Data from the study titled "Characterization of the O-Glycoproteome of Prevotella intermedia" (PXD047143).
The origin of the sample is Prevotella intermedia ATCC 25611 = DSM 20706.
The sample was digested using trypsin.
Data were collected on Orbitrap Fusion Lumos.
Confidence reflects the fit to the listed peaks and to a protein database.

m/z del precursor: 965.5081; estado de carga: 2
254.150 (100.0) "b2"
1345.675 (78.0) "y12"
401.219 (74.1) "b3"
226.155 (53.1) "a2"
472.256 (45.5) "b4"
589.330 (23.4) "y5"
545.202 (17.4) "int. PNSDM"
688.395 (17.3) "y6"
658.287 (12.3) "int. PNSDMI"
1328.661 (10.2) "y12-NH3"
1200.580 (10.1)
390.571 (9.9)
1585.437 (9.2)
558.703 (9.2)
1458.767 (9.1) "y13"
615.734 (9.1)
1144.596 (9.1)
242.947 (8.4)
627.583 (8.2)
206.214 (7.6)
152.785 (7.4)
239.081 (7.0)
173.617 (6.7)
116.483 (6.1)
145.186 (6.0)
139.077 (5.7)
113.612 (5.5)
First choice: (+26.02)-NIFAIPNSDMIVNTNLK
Estimated probability: 40%
Measured neutral mass: 1929.002 Da